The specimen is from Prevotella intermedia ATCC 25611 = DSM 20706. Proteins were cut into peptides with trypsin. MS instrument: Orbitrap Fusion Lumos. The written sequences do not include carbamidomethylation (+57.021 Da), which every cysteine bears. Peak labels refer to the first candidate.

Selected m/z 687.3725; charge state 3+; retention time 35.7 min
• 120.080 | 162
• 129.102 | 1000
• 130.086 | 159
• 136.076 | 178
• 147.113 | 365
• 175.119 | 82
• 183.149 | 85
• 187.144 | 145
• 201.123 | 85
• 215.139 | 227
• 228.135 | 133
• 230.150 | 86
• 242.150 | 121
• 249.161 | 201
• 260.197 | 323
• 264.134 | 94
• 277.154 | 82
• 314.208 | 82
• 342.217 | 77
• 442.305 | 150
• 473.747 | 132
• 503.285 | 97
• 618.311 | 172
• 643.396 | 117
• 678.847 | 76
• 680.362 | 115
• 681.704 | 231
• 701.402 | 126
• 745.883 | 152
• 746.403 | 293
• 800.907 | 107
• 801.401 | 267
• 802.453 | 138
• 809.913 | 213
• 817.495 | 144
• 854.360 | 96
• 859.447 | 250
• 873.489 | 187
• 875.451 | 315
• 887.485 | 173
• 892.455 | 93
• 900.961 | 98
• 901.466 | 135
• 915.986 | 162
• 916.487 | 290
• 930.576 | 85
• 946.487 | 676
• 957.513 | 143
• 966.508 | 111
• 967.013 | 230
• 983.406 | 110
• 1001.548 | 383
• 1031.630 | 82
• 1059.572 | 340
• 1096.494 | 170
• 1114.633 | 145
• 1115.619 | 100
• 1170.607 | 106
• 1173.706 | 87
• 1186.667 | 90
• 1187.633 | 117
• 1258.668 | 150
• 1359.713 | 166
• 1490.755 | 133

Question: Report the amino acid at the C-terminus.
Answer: K, lysine.

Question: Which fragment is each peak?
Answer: y1 (147.113) | y2 (260.197) | y4 (503.285) | y5 (618.311) | y6 (746.403) | y7 (875.451) | y8 (946.487) | y8^2 (473.747) | y9 (1059.572) | y10 (1187.633) | y11 (1258.668) | y12 (1359.713) | y12^2 (680.362) | y13 (1490.755) | y13^2 (745.883) | y14^2 (809.913) | y15^2 (859.447) | y16^2 (915.986) | y17^2 (966.508) | b2 (230.150) | b4 (442.305) | b6 (701.402) | b7 (802.453) | b8 (873.489) | b9 (1001.548) | b10 (1114.633) | b16^2 (900.961) | b17^2 (957.513) | y1-H2O (129.102) | y1-NH3 (130.086) | y10-NH3 (1170.607) | y14-H2O^2 (800.907) | y14-NH3^2 (801.401) | b16-NH3^2 (892.455) | prec-NH3^3 (681.704) | internal TL-CO (187.144) | internal TL (215.139) | internal VQ (228.135) | internal QL (242.150) | internal TLV (314.208) | b16^2+i (901.466) | y16^2+i (916.487) | y17^2+i (967.013)

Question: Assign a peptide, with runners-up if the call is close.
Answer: KTLVQMTAQLAQ[Deamidated]KDNELK (confident, 99%)